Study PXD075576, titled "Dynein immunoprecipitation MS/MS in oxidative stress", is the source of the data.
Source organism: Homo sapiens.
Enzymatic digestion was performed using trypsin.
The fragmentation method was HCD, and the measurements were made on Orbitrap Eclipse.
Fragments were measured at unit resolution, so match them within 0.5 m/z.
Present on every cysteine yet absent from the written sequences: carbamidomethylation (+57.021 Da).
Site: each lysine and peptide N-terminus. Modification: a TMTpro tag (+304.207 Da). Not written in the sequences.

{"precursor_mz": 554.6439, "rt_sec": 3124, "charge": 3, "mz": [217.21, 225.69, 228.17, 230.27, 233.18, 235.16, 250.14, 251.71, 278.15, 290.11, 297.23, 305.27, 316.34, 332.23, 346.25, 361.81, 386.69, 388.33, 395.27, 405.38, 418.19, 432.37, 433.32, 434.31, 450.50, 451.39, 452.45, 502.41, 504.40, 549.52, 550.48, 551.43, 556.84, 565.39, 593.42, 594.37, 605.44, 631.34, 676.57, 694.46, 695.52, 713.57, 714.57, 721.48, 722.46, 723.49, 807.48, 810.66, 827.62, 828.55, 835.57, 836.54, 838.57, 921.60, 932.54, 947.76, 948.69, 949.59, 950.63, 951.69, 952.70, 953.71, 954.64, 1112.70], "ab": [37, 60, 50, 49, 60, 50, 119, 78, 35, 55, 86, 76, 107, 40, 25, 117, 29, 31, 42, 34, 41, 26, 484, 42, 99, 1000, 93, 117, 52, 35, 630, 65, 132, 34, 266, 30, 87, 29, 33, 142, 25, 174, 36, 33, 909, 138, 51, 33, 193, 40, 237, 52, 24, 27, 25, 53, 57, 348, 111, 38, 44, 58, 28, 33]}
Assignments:
451.39	y1
550.48	y2
713.57	y3
827.62	y4
433.32	b1
593.42	b2
297.23	b2²⁺
722.46	b3
361.81	b3²⁺
835.57	b4
949.59	b5
1112.70	b6
556.84	b6²⁺
932.54	b5-NH3
565.39	a2
694.46	a3
434.31	b1 M+1
452.45	y1 M+1
551.43	y2 M+1
594.37	b2 M+1
714.57	y3 M+1
723.49	b3 M+1
828.55	y4 M+1
836.54	b4 M+1
950.63	b5 M+1
Possible sequences:
  QCEINYVK [0.99]
Modified residues: only the fixed ones | Molecular formula: C61[13C]14H122N14[15N]4O21S | Theoretical neutral mass: 1660.9104 Da | Share of listed intensity explained: 73% | Source protein: Protein FRG1 (FRG1, Q14331) | Protein positions: 204-211